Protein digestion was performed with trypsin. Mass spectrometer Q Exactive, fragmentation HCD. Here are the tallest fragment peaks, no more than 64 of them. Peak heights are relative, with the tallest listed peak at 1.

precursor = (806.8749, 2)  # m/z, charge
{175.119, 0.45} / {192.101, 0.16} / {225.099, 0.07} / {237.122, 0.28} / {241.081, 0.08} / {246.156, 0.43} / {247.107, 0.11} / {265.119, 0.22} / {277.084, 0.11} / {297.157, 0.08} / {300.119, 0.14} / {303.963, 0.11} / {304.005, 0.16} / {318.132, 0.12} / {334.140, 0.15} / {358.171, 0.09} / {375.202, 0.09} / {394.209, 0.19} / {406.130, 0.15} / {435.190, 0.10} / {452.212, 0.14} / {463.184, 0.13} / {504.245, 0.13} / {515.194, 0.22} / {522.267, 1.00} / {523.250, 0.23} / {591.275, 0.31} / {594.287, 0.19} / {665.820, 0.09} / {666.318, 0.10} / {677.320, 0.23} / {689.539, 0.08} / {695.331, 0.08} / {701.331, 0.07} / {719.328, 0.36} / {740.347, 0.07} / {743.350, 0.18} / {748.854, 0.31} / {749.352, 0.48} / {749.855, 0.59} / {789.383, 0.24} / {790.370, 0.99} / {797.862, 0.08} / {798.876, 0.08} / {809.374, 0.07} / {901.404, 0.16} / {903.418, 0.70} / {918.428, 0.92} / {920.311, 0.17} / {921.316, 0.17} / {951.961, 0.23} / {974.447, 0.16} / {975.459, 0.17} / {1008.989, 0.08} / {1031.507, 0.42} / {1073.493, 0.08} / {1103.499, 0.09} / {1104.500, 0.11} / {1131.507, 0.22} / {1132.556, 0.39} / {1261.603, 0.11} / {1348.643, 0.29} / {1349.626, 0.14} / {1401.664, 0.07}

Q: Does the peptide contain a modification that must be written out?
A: None to report.

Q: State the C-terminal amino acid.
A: It is arginine (R).

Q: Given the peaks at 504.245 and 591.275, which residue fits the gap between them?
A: They sit 87.030 apart, and that matches serine (S) (residue mass 87.032).

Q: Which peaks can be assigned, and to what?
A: y1 175.12; y2 246.16; y3 375.20; y4 504.25; y5 591.28; y6 719.33; y7 790.37; y8 918.43; y9 1031.51; y10 1132.56; y11 1261.60; y12 1348.64; b2 265.12; b6 695.33; y3-NH3 358.17; y6-H2O 701.33; y8-NH3 901.40; y12-H2O++ 665.82; y12-NH3++ 666.32; b2-H2O 247.11; b3-H2O 334.14; b4-H2O 463.18; b6-H2O 677.32; a2 237.12; p-H2O++ 797.86; internal TSE-H2O 300.12; internal TSE 318.13

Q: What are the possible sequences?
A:
- YTSETLQAQSEEAR (99%)

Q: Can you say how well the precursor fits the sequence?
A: The mass error is -1.5 ppm, as the calculated m/z is 806.8761.